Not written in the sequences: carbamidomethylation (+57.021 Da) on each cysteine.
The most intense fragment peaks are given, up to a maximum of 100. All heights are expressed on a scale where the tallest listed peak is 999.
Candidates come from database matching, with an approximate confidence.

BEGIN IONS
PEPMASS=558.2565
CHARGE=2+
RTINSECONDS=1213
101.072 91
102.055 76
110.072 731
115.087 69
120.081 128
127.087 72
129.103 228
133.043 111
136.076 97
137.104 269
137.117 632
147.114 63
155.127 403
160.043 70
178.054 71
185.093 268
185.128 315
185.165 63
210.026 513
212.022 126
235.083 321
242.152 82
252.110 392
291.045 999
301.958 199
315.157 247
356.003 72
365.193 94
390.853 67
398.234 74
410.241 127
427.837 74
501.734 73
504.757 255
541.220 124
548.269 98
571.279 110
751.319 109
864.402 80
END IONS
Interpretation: NHLGSYECK[Label:13C(6)15N(2)] - 0.99
Mass error: +2.5 ppm
Explained intensity: 41%
Backbone bonds with an ion: 4 of 8
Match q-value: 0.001
Protein match: Splicing factor 3A subunit 2 (SF3A2, Q15428)
Position in protein: 49-57
Observed mass: 1114.498 Da
Assignments: 102.06 immonium E, 110.07 immonium H, 133.04 immonium C(cam), 136.08 immonium Y, 137.12 y1-H2O, 155.13 y1, 235.08 b2-NH3, 252.11 b2, 315.16 y2, 365.19 b3, 751.32 y6, 864.40 y7

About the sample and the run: Recorded for this sample: organism: Homo sapiens; hepatitis C virus; strain: Huh7.5; material: cell lysate streptavidin pull-down; extract: biotinylated proteins, streptavidin enrichment, in-gel trypsin digest. The digesting enzyme was trypsin. Instrument and fragmentation method: Q Exactive, HCD.